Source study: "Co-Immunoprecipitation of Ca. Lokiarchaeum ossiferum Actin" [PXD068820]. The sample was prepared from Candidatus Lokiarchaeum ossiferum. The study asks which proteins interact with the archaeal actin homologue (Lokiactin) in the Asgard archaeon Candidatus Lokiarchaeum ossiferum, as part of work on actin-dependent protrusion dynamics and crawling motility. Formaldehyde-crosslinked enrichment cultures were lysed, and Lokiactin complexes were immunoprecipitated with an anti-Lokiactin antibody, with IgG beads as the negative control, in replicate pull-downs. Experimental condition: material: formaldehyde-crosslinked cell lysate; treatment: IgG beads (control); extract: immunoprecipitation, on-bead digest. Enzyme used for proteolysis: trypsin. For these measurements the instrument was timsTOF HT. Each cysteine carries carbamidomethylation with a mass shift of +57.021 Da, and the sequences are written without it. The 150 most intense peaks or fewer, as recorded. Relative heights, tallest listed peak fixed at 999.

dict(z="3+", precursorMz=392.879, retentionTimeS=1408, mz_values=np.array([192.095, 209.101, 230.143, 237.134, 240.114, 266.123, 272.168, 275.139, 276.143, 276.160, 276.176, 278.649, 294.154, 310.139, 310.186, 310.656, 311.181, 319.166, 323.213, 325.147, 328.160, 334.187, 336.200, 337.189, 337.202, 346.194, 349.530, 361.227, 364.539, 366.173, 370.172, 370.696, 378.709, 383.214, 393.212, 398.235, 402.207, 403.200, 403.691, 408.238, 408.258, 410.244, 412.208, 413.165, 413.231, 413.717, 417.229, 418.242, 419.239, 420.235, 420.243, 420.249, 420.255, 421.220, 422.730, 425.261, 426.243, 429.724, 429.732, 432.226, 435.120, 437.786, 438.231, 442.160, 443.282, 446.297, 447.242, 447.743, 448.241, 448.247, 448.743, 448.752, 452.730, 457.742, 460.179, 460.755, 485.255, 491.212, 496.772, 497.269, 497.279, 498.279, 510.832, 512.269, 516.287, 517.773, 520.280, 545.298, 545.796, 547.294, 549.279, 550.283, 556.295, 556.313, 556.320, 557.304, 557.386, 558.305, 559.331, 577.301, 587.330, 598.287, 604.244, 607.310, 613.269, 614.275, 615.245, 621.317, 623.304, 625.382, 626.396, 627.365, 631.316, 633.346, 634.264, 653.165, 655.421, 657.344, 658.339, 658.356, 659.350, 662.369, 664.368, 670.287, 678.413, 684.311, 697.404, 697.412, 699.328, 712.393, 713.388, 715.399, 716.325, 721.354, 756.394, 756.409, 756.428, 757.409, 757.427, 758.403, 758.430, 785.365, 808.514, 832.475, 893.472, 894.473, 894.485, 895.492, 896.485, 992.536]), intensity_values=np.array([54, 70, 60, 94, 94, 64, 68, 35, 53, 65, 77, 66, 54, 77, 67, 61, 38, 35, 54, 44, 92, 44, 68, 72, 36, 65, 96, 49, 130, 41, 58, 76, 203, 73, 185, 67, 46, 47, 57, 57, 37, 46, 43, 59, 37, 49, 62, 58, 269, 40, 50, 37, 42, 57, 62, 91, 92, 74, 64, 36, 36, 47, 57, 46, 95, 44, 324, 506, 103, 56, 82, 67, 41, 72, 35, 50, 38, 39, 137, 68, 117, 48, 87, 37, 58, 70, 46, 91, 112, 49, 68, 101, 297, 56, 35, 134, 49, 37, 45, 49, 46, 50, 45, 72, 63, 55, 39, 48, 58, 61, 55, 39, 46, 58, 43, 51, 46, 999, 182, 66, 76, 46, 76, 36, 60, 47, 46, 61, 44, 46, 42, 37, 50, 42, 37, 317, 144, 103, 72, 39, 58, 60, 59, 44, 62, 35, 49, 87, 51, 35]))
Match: SPVHVTHFPR
Posterior probability: 0.99
Intensity explained: 33%
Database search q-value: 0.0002
From protein: Asparagine--tRNA ligase (NEF87_004514, A0ABY6I088)
Measured neutral mass: 1175.615 Da
Order not shown by the fragments: P9-R10
Labelled peaks:
ion	m/z
y2	272.168
y4++	278.649
internal-PVH	334.187
internal-VHV	336.200
b7-H2O++	370.696
y6++	378.709
y3-NH3	402.207
b4-H2O	403.200
y3	419.239
y3 isotope	420.243
b4	421.220
y7-H2O++	438.231
y7++	447.242
y8++	496.772
y8++ isotope	497.269
b5	520.280
y9++	545.298
y9++ isotope	545.796
y4	556.295
y4 isotope	557.304
y4 2nd isotope	558.305
y5	657.344
y6	756.409
y6 isotope	757.409
y7	893.472
y7 isotope	894.473
y8	992.536